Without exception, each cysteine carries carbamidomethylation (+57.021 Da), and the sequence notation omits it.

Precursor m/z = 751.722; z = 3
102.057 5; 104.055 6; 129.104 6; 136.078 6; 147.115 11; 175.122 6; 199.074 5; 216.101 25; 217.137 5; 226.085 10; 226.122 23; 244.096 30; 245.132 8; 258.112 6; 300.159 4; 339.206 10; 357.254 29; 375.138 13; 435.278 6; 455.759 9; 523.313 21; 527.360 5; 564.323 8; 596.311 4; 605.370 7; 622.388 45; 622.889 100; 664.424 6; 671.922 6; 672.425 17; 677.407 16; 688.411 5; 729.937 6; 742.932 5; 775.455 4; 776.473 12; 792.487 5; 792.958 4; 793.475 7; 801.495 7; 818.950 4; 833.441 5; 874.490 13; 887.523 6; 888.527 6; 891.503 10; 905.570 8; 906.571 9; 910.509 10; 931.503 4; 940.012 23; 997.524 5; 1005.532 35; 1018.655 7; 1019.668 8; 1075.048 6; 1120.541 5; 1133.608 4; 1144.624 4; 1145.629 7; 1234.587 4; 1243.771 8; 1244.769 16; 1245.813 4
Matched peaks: y1 +R (175.122) | y3 +FI (435.278) | y4 +E (564.323) | y5 +L (677.407) | y5(2+) (339.206) | y6 +V (776.473) | y7 +D (891.503) | y9 +NQ (1133.608) | y13(2+) (792.958) | y14(2+) +Y (874.490) | y15(2+) +M (940.012) | y16(2+) +M (1005.532) | b2 +NE (244.096) | b3 +M (375.138) | b9 (1120.541) | b10 +N (1234.587) | y15-NH3(2+) (931.503) | b2-H2O (226.085) | a2 (216.101) | imm E (102.057) | imm M (104.055) | imm Y (136.078)
Candidate: NEMMYRPVVNQDVLEFIR, 99%
Modifications: none; Molecular formula: C99H157N27O29S2; Calculated mass: 2252.1082 Da; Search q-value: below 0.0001; Protein: tRNA 5-hydroxyuridine methyltransferase (trmR, A0A2R7ZVR2); Order not fixed by the main ion series: N1-E2, R6-V9, F16-I17

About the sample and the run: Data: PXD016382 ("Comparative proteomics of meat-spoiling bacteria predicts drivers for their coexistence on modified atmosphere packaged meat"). Proteolysis was carried out with trypsin. MS instrument: Q Exactive HF-X | fragmentation: HCD.